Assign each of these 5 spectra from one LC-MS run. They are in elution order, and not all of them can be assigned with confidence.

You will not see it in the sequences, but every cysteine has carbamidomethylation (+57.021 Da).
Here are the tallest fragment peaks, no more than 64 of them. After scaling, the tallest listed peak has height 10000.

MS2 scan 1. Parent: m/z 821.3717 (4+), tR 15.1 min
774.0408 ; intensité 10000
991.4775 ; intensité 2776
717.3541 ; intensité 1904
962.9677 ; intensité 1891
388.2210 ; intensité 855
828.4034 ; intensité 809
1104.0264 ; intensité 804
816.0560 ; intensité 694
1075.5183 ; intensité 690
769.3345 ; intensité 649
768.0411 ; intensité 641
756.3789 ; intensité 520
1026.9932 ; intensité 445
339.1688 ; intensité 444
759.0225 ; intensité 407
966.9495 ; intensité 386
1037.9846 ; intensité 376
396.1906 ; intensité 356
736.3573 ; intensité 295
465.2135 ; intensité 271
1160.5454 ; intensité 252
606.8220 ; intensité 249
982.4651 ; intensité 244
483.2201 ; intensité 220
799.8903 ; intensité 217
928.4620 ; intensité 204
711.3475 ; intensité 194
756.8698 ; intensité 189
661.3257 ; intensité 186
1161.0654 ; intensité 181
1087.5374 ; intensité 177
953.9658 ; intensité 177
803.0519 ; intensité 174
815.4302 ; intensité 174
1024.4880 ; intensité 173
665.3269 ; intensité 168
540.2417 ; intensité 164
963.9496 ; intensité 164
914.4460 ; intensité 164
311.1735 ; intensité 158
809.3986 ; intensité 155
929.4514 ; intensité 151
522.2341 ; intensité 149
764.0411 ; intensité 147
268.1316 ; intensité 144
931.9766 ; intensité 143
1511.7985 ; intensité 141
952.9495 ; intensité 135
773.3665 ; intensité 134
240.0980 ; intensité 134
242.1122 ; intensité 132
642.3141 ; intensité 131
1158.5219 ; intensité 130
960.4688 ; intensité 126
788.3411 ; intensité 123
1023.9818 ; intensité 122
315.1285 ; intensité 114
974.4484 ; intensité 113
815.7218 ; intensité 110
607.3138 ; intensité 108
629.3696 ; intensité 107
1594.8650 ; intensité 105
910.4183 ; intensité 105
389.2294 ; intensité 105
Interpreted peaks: no assignments
Peptide matches: no confident match

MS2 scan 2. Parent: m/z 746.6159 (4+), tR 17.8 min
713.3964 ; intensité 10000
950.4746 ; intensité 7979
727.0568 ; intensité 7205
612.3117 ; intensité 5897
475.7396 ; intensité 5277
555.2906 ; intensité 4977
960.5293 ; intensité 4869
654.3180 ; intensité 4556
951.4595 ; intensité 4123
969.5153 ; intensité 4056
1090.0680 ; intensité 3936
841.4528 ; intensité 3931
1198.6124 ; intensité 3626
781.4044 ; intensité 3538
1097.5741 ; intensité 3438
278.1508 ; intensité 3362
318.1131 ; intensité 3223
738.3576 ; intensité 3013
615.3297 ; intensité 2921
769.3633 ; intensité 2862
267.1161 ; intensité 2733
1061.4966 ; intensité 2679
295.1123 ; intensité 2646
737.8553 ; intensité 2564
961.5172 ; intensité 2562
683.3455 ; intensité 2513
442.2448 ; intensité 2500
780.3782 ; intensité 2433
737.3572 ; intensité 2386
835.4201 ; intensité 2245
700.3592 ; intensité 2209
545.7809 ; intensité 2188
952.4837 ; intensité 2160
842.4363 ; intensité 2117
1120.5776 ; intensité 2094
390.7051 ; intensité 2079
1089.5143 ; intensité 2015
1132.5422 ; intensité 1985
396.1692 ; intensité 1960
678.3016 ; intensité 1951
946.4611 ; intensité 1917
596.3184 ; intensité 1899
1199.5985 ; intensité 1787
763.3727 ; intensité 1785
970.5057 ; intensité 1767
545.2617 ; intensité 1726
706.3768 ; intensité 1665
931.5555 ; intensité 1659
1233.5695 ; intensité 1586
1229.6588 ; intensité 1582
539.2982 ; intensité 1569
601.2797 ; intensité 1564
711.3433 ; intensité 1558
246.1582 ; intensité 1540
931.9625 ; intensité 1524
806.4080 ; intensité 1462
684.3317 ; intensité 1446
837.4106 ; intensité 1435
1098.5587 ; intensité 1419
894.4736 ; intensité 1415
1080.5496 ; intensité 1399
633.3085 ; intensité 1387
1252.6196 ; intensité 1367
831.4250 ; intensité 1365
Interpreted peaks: no assignments
Peptide matches: not identified

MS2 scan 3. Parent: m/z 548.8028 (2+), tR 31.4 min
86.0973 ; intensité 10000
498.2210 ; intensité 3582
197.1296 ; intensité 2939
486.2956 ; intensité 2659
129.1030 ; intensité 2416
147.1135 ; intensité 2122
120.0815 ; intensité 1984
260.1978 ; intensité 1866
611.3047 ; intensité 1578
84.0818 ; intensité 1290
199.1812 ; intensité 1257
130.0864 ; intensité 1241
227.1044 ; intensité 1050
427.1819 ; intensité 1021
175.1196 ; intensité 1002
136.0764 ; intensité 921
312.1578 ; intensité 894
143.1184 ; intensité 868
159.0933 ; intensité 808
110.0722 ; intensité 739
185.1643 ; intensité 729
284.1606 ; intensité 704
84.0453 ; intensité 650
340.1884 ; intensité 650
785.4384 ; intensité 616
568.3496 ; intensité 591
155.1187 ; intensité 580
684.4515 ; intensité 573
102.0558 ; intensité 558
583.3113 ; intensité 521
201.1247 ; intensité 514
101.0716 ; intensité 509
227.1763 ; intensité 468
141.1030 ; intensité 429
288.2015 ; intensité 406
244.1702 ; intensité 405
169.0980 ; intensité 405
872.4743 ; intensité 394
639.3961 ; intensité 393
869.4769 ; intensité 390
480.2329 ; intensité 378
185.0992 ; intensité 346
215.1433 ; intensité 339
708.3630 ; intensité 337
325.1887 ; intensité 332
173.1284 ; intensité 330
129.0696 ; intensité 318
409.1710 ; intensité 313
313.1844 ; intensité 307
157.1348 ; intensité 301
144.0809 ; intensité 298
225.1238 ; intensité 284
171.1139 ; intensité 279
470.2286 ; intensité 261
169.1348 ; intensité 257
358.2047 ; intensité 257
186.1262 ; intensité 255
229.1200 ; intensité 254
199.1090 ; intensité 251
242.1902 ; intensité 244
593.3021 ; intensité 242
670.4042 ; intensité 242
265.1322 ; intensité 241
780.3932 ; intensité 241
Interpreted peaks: no assignments
Peptide matches: none found

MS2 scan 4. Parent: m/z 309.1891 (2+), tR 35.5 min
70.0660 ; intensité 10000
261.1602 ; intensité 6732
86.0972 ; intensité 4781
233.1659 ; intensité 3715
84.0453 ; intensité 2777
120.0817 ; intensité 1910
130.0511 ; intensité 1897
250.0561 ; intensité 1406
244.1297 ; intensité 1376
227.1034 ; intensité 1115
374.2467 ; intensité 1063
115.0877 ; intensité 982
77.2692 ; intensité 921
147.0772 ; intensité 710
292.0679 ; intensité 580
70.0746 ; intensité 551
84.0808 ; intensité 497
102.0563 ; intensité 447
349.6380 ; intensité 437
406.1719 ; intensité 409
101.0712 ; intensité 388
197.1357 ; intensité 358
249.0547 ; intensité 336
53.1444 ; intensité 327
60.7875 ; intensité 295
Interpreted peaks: no assignments
Peptide matches: no peptide assigned

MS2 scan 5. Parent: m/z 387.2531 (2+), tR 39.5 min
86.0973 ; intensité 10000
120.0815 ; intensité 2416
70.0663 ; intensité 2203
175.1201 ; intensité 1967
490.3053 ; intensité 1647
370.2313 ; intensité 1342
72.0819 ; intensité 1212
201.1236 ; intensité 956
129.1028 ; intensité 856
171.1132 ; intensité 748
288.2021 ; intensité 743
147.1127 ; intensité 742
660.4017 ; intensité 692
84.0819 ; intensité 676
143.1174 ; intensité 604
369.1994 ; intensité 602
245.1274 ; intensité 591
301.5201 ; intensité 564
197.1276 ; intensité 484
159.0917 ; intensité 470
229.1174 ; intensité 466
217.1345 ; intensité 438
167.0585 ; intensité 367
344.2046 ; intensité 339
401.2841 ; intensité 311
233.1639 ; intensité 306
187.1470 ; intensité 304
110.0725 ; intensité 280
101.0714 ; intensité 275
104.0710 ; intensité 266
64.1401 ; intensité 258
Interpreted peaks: no assignments
Peptide matches: no reliable match

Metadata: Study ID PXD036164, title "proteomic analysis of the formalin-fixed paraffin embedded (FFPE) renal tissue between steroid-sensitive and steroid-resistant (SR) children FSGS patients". This sample is of Homo sapiens origin. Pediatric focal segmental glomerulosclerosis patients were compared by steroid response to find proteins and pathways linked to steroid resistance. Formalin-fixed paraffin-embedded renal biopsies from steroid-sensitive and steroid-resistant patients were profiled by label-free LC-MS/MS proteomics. Digestion enzyme: trypsin. Precursors were fragmented using HCD; instrument: Q Exactive HF.